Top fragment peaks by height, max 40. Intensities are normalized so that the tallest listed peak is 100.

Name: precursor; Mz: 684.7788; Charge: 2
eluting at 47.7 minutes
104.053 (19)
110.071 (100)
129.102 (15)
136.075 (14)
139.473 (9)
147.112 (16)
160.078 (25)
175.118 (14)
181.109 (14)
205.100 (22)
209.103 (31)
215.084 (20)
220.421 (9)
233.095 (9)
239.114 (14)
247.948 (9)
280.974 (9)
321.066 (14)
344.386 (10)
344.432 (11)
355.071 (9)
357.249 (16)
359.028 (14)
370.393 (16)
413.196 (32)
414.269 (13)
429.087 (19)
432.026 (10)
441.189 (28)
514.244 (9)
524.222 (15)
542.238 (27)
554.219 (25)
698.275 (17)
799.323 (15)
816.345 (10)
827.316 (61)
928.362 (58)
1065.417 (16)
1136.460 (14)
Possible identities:
- MTAHTPC[Glutathione]FR [0.85]
Chemical formula: C55H85N17O18S3 | Theoretical neutral mass: 1367.5421 Da | Bond coverage: 5 of 8 | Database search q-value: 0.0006 | Source protein: Serine--tRNA ligase (serS, P0A8L3) | Position in protein: 260-268 | Measured neutral mass: 1367.543 Da | Order taken from the database: M1-T2, P6-F8
Peak assignments:
104.053 (19) (imm(M))
110.071 (100) (imm(H))
129.102 (15) (?)
136.075 (14) (?)
139.473 (9) (?)
147.112 (16) (?)
160.078 (25) (?)
175.118 (14) (y1+)
181.109 (14) (internal AH-CO)
205.100 (22) (a2+)
209.103 (31) (internal AH)
215.084 (20) (b2-H2O+)
220.421 (9) (?)
233.095 (9) (b2+)
239.114 (14) (internal HT)
247.948 (9) (?)
280.974 (9) (?)
321.066 (14) (?)
344.386 (10) (?)
344.432 (11) (?)
355.071 (9) (?)
357.249 (16) (?)
359.028 (14) (?)
370.393 (16) (?)
413.196 (32) (a4+)
414.269 (13) (?)
429.087 (19) (?)
432.026 (10) (?)
441.189 (28) (b4+)
514.244 (9) (a5+)
524.222 (15) (b5-H2O+)
542.238 (27) (b5+)
554.219 (25) (?)
698.275 (17) (?)
799.323 (15) (?)
816.345 (10) (?)
827.316 (61) (y4+)
928.362 (58) (y5+)
1065.417 (16) (y6+)
1136.460 (14) (y7+)

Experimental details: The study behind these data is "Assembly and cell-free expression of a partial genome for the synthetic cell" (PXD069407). Sample details: material: cell-free expression reaction (PURE system); time: 16 h at 37 °C; extract: tryptic digest. Proteins were digested with trypsin. Which instrument? Q Exactive.